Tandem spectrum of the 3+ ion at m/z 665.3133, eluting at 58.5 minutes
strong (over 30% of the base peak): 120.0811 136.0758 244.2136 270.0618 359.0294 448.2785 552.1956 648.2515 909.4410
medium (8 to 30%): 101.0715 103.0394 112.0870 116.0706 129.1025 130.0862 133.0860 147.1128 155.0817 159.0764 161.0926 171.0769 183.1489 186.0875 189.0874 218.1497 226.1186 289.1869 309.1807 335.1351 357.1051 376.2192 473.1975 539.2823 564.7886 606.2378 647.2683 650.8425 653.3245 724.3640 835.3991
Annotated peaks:
147.1128 → y1 +K
218.1497 → y2 +A
289.1869 → y3 +A
376.2192 → y4 +S
539.2823 → y5 +Y
653.3245 → y6 +N
724.3640 → y7 +A
909.4410 → y9 +GQ
189.0874 → b2 +TS
129.1025 → y1-H2O
130.0862 → y1-NH3
835.3991 → y8-NH3
171.0769 → b2-H2O
473.1975 → b6-H2O
161.0926 → a2
159.0764 → SA internal
186.0875 → GQ internal
335.1351 → YGN internal
101.0715 → immonium Q
120.0811 → immonium F
136.0758 → immonium Y
Candidates, best first:
1. TSSASGIYGNFGQANYSAAK | 0.90
Monoisotopic mass: 1992.9177 Da; Mass error: +0.2 ppm; Matched intensity: 49%; Backbone bonds with an ion: 9 of 19; Protein's organism: Homo sapiens; Neutral mass: 1992.918 Da; Order not fixed by the main ion series: T1-S2, S3-F11, G12-Q13

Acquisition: The specimen is from Homo sapiens. Experimental condition: material: primary macrophages; treatment: influenza A virus infection (H3N2 Udorn); time: 6 h; extract: phosphopeptide enrichment (iron affinity); method: Q Exactive positive DDA top10 HCD, 110 min gradient. Tandem mass spectra were obtained by HCD.